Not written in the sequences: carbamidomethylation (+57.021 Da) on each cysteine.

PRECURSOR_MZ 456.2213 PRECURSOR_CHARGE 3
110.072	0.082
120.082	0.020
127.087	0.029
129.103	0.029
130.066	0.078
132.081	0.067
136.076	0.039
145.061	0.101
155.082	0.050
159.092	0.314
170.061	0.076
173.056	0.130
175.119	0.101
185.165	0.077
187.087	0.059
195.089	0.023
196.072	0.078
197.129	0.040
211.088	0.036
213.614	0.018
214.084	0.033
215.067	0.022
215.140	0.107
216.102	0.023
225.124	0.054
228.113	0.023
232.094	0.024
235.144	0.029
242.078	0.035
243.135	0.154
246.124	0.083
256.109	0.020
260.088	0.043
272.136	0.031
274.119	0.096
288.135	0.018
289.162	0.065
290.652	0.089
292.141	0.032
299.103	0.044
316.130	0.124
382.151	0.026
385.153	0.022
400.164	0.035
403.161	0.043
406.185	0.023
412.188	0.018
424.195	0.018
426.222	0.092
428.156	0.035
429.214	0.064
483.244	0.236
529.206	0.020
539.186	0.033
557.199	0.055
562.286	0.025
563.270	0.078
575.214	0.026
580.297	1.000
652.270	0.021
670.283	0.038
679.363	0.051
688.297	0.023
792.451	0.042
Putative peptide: N(+0.98)GSWELVPGHNR 0.99
Formula: C59H87N19O19
Mass error: -0.4 ppm
Explained intensity: 80%
Bond coverage: 9 of 11
Protein's organism: Homo sapiens
Measured neutral mass: 1365.642 Da
Residues the ladder does not order: N1-G2, W4-E5
Explained peaks:
580.297  y5
159.092  imm. W
483.244  y4
243.135  int EL
173.056  b2
316.130  int WE
215.140  int EL-28
175.119  y1
145.061  a2
274.119  int SW
426.222  y3
290.652  y5^2
246.124  int SW-28
110.072  imm. H
563.270  y5-17
289.162  y2
429.214  int WEL
557.199  b5-18
225.124  int EL-18
679.363  y6
155.082  int PG
403.161  int SWE
260.088  b3
792.451  y7
197.129  int VP
670.283  b6-18
428.156  b4-18
242.078  b3-18
292.141  int PGH
272.136  y2-17
127.087  int PG-28
575.214  b5
232.094  a3
406.185  int PGHN
195.089  int GH
688.297  b6
385.153  int SWE-18
256.109  int SW-18
213.614  y3^2
288.135  int WE-28

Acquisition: Origin (species): Homo sapiens. Proteolysis was carried out with trypsin. Frag. method: HCD.